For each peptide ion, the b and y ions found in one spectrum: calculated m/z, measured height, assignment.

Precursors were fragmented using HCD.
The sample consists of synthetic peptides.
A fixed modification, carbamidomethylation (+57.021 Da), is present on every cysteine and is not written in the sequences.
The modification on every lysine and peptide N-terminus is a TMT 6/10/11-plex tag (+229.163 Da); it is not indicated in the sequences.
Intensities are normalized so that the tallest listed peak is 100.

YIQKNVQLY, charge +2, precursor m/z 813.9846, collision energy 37
182.081 6 y1
295.165 2 y2
393.234 52 b1
496.321 18 b4^2+
506.318 28 b2
553.342 80 b5^2+
602.876 56 b6^2+
634.376 22 b3
666.906 100 b7^2+
723.448 17 b8^2+
991.634 3 b4
993.593 8 y6
1105.677 12 b5
1121.652 6 y7
1204.745 3 b6
1234.736 7 y8
1332.804 1 b7

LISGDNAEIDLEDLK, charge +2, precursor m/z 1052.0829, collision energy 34
343.254 63 b1
376.276 38 y1
456.338 47 b2
489.360 100 y2
543.370 19 b3
600.392 5 b4
604.387 27 y3
715.419 50 b5
733.429 13 y4
829.462 17 b6
846.513 46 y5
900.499 13 b7
961.540 20 y6
1029.541 31 b8
1074.624 16 y7
1142.625 14 b9
1203.667 8 y8
1257.652 32 b10
1274.704 8 y9
1370.736 6 b11
1388.747 21 y10
1499.779 6 b12
1503.774 2 y11
1560.795 7 y12
1614.806 17 b13
1647.828 10 y13
1727.890 3 b14
1760.911 4 y14

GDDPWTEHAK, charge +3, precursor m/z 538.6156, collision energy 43
287.192 3 b1
292.690 19 y3^2+
376.276 32 y1
402.219 19 b2
407.735 2 y5^2+
447.313 65 y2
500.774 1 y6^2+
517.246 100 b3
584.372 19 y3
614.298 17 b4
713.414 6 y4
800.378 6 b5
814.462 7 y5
901.425 2 b6
1030.468 3 b7

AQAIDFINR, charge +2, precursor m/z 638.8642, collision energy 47
175.119 90 y1
289.162 18 y2
301.207 56 b1
402.246 8 y3
429.266 75 b2
500.303 77 b3
549.314 73 y4
613.387 18 b4
664.341 5 y5
728.414 100 b5
777.425 3 y6
848.462 8 y7
875.482 8 b6

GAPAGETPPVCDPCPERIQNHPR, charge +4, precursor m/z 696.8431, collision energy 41
175.119 5 y1
272.172 9 y2
287.192 4 b1
358.229 27 b2
409.231 2 y3
455.282 3 b3
460.762 3 y7^2+
523.274 2 y4
526.319 18 b4
573.810 3 y9^2+
583.340 20 b5
625.630 2 y15^3+
651.332 2 y5
653.825 1 y10^2+
657.981 5 y16^3+
702.352 100 y11^2+
712.383 31 b6
764.416 2 y6
813.430 11 b7
839.880 7 y13^2+
889.415 3 y14^2+
937.941 14 y15^2+
986.467 6 y16^2+

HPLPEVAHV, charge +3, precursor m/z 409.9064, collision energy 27
118.086 2 y1
184.118 4 b1^2+
232.645 12 b2^2+
255.145 25 y2
289.187 12 b3^2+
326.182 72 y3
367.229 100 b1
402.234 7 b5^2+
425.251 11 y4
431.245 1 y8^2+
451.768 5 b6^2+
464.282 8 b2
487.287 4 b7^2+
554.293 8 y5
577.366 32 b3
651.346 68 y6
764.430 1 y7
803.461 1 b5

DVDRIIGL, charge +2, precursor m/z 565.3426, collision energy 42
132.102 17 y1
189.123 27 y2
302.207 6 y3
345.197 47 b1
358.200 100 b4^2+
414.742 12 b5^2+
444.266 38 b2
471.285 11 b6^2+
499.795 7 b7^2+
559.292 72 b3
571.393 43 y5
686.420 6 y6
715.394 3 b4
785.488 47 y7

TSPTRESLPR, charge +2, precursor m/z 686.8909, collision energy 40
175.119 100 y1
272.172 60 y2
331.218 44 b1
385.256 15 y3
386.729 10 b5^2+
418.250 47 b2
451.251 10 b6^2+
472.288 56 y4
478.270 9 y8^2+
494.767 25 b7^2+
515.303 7 b3
521.786 9 y9^2+
551.309 28 b8^2+
599.835 31 b9^2+
601.330 23 y5
616.350 18 b4
772.451 14 b5
901.494 16 b6
955.532 10 y8
988.526 20 b7
1101.610 25 b8

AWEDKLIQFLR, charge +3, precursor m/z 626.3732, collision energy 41
175.119 100 y1
288.203 9 y2
301.207 41 b1
435.271 10 y3
487.287 15 b2
544.811 55 b5^2+
563.330 12 y4
573.882 58 y7^2+
601.353 69 b6^2+
616.329 16 b3
631.395 12 y8^2+
657.895 45 b7^2+
676.414 11 y5
695.916 11 y9^2+
721.924 55 b8^2+
731.356 50 b4
788.956 24 y10^2+
795.458 14 b9^2+
852.000 24 b10^2+
1088.614 3 b5
1390.826 4 y9

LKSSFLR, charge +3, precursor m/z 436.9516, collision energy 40
175.119 100 y1
288.203 6 y2
343.254 13 b1
350.760 10 b2^2+
394.276 18 b3^2+
435.271 5 y3
437.792 72 b4^2+
483.800 13 y6^2+
511.326 22 b5^2+
522.303 7 y4
609.336 15 y5
787.544 1 b3
874.576 3 b4
966.593 2 y6

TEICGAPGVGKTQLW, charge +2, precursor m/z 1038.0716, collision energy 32
318.181 3 y2
331.218 18 b1
460.260 57 b2
573.345 35 b3
607.858 7 y9^2+
643.377 4 y10^2+
733.375 24 b4
764.932 31 b11^2+
790.397 27 b5
815.455 28 b12^2+
861.434 100 b6
879.485 56 b13^2+
904.545 5 y5
936.027 81 b14^2+
961.567 33 y6
1060.635 4 y7
1114.576 17 b9
1214.709 72 y9
1285.747 5 y10
1342.768 10 y11
1502.799 9 y12

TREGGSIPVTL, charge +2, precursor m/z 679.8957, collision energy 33
132.102 5 y1
233.150 65 y2
331.218 1 b1
332.218 2 y3
409.222 10 b6^2+
429.271 39 y4
465.764 37 b7^2+
487.319 2 b2
514.290 78 b8^2+
514.790 38 y10^2+
542.355 1 y5
563.825 100 b9^2+
614.348 62 b10^2+
616.362 1 b3
817.437 6 b6
930.521 38 b7
1126.642 14 b9